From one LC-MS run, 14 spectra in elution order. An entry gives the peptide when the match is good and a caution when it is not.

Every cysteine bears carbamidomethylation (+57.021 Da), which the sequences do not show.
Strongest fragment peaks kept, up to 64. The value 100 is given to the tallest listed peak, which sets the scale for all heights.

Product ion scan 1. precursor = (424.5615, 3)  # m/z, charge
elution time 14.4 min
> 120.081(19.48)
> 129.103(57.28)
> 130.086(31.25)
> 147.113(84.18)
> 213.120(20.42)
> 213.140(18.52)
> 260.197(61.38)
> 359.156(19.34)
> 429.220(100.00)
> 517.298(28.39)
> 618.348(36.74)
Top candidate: TGRNPQTGAEIK
Assignment confidence: good, 90%
Protein: HU family DNA-binding protein (NMQ05_17290, A0ACD4B633)
Residues: 64-75
Interpreted peaks: 129.103 y1-H2O | 130.086 y1-NH3 | 147.113 y1 | 260.197 y2 | 359.156 internal TGAE | 429.220 b4 | 517.298 y5 | 618.348 y6

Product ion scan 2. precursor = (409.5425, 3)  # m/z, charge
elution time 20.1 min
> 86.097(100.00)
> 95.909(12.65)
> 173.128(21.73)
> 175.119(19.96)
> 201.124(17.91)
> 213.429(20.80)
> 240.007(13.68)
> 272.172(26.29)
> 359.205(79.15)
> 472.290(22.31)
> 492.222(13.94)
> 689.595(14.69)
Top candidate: EVHSGASSLSPR
Assignment confidence: good, 90%
Interpreted peaks: 86.097 imm(L/I) | 175.119 y1 | 201.124 a2 | 272.172 y2 | 359.205 y3 | 472.290 y4 | 492.222 b5-H2O

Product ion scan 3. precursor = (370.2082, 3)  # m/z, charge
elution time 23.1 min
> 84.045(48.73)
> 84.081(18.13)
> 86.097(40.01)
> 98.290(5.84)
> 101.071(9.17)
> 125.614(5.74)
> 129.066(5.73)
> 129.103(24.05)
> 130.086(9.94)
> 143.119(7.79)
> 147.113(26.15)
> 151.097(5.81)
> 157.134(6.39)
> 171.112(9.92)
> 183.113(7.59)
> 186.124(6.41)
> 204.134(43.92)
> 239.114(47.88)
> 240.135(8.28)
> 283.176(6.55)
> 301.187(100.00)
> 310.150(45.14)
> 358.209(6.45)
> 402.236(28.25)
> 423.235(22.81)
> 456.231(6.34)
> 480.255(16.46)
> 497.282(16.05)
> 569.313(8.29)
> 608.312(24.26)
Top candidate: THAIGQVTPGK
Assignment confidence: firm, 99%
Protein: 30S ribosomal protein S1 (rpsA, A0ACD4B9M4)
Residues: 292-302
Interpreted peaks: 84.045 imm(Q-NH3) | 84.081 imm(K-NH3) | 86.097 imm(L/I) | 101.071 imm(Q) | 129.103 y1-H2O | 130.086 y1-NH3 | 143.119 internal IG-CO | 147.113 y1 | 151.097 y3²⁺ | 171.112 internal IG | 186.124 y2-H2O | 204.134 y2 | 239.114 b2 | 283.176 y3-H2O | 301.187 y3 | 310.150 b3 | 402.236 y4 | 423.235 b4 | 480.255 b5 | 608.312 b6

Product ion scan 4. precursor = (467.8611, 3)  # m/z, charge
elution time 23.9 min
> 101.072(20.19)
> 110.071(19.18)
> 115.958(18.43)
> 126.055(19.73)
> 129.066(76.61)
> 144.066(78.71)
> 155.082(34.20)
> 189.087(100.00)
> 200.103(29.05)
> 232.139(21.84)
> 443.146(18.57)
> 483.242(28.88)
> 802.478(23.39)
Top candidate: DTPDDDIM(+15.99)NHGR
Assignment confidence: tentative, 60%
Interpreted peaks: 110.071 imm(H) | 189.087 a2 | 232.139 y2 | 483.242 y4

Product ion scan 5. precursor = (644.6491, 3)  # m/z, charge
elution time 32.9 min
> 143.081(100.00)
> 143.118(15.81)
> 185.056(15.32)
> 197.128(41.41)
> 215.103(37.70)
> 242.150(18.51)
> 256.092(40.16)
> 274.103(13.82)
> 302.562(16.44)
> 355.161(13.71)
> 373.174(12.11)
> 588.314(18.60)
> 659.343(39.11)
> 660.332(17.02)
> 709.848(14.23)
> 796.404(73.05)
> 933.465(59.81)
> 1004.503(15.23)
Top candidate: AAVDSAVDGAAAHHAGTTGPR
Assignment confidence: good, 90%
Interpreted peaks: 143.081 b2 | 215.103 internal VD | 242.150 b3 | 256.092 internal DSA-H2O | 274.103 internal DSA | 373.174 internal AVDS | 588.314 y6 | 659.343 y7 | 796.404 y8 | 933.465 y9 | 1004.503 y10

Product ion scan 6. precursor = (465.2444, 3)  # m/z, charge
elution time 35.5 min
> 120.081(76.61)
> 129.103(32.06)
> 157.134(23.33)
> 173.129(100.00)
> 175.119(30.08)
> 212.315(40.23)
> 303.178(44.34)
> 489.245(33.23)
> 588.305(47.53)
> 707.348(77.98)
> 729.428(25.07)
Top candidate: RTASGSFVVADQR
Assignment confidence: good, 90%
Interpreted peaks: 120.081 imm(F) | 175.119 y1 | 303.178 y2 | 489.245 y4 | 588.305 y5 | 707.348 b7

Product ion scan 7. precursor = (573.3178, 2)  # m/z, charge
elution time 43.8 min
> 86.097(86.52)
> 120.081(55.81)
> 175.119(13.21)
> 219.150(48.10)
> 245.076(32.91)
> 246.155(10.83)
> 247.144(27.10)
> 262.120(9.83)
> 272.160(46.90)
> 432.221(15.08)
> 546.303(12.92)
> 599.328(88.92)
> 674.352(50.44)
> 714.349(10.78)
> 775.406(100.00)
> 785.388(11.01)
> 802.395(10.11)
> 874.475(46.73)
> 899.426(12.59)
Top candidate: SAIVTGAGSGIGR
Assignment confidence: good, 90%
Interpreted peaks: 86.097 imm(L/I) | 175.119 y1 | 272.160 b3 | 546.303 y6 | 599.328 y7-H2O | 674.352 y8 | 775.406 y9 | 874.475 y10

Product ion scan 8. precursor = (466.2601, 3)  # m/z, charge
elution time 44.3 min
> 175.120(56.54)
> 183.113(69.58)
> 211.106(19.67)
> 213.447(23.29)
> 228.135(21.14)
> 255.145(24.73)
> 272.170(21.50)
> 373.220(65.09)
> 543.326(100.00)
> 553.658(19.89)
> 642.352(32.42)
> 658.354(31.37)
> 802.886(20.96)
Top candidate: LNQNRIDGLTPR
Assignment confidence: firm, 99%
Protein: Protein translocase subunit SecD (secD, A0ACD4BAY9)
Residues: 264-275
Interpreted peaks: 175.120 y1 | 211.106 b2-NH3 | 228.135 b2 | 255.145 y2-NH3 | 272.170 y2 | 373.220 y3 | 543.326 y5 | 658.354 y6

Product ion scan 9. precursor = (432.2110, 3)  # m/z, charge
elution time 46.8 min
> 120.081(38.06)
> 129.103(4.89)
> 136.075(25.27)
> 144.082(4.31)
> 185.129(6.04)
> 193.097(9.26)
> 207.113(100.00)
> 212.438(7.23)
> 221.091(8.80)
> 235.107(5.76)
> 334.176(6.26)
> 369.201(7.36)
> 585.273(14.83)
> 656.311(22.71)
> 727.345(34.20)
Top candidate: SFGYIAASEHGR
Assignment confidence: good, 90%
Protein: Glycine dehydrogenase (decarboxylating) (gcvP, A0AAJ5SK22)
Residues: 472-483
Interpreted peaks: 120.081 imm(F) | 136.075 imm(Y) | 185.129 internal IA | 193.097 internal GY-CO | 207.113 a2 | 221.091 internal GY | 235.107 b2 | 334.176 internal GYI | 369.201 y3 | 585.273 y5 | 656.311 y6 | 727.345 y7

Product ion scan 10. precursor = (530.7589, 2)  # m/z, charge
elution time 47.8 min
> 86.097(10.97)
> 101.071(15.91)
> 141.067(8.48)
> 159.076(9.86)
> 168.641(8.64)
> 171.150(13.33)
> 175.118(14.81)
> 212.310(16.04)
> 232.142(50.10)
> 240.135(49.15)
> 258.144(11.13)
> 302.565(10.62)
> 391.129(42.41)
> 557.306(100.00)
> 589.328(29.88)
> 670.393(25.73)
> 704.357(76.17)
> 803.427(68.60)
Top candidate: M(+15.99)DQLPLDGR
Assignment confidence: firm, 99%
Interpreted peaks: 86.097 imm(L/I) | 101.071 imm(Q) | 175.118 y1 | 232.142 y2 | 391.129 b3 | 557.306 y5 | 670.393 y6

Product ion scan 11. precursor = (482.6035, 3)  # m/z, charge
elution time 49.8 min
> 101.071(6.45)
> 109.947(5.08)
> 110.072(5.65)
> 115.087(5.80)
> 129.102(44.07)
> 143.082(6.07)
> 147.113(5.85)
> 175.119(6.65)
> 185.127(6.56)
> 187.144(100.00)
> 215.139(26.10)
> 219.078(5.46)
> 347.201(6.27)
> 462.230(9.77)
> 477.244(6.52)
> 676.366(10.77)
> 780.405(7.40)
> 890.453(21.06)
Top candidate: TLAAAKDVTLDTAR
Assignment confidence: good, 90%
Interpreted peaks: 115.087 internal AA-CO | 143.082 internal AA | 175.119 y1 | 185.127 internal LA | 187.144 a2 | 215.139 b2 | 347.201 y3 | 462.230 y4 | 676.366 y6 | 890.453 y8

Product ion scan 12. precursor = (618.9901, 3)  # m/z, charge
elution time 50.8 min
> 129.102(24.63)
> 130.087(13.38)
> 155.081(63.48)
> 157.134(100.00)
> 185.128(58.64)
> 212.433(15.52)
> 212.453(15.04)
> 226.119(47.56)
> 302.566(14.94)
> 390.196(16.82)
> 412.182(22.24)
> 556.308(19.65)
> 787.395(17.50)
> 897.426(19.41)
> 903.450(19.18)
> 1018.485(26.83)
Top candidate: IAPGAADKIDEIRDGADK
Assignment confidence: good, 90%
Interpreted peaks: 129.102 y1-H2O | 130.087 y1-NH3 | 155.081 internal PG | 157.134 a2 | 185.128 b2 | 226.119 internal APG | 390.196 y4 | 412.182 internal PGAAD | 787.395 y15²⁺ | 903.450 y8 | 1018.485 y9

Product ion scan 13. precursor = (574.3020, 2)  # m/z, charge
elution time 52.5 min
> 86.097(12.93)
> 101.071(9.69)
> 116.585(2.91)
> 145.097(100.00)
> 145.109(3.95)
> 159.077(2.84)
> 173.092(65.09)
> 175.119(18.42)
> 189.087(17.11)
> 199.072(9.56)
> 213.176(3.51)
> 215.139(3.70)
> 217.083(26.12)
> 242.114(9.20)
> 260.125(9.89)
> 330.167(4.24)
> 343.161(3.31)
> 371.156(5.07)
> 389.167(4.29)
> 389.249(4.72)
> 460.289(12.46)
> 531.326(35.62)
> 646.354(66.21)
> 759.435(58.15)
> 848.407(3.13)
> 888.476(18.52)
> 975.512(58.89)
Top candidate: TASELDAATLR
Assignment confidence: firm, 99%
Protein: Carbamoyl phosphate synthase large chain (carB, A0AAJ5VEA5)
Residues: 474-484
Interpreted peaks: 86.097 imm(L/I) | 145.097 a2 | 159.077 internal AS | 173.092 b2 | 175.119 y1 | 189.087 internal SE-CO | 199.072 internal SE-H2O | 215.139 internal TL | 217.083 internal SE | 242.114 b3-H2O | 260.125 b3 | 330.167 internal SEL | 371.156 b4-H2O | 389.167 b4 | 389.249 y3 | 460.289 y4 | 531.326 y5 | 646.354 y6 | 759.435 y7 | 888.476 y8 | 975.512 y9

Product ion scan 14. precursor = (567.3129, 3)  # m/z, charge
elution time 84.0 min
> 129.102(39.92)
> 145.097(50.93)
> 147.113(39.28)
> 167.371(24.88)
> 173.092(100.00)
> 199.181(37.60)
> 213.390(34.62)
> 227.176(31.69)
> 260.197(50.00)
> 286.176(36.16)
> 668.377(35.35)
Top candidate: TAILLGEDGADRLDLK
Assignment confidence: good, 90%
Interpreted peaks: 129.102 y1-H2O | 145.097 a2 | 147.113 y1 | 173.092 b2 | 199.181 internal IL-CO | 227.176 internal IL | 260.197 y2 | 286.176 b3

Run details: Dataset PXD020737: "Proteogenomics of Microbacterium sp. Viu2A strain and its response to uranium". The material is from Microbacterium sp. Experimental condition: strain: Viu2A. Protease used: trypsin. Instrument for these spectra: Q Exactive HF.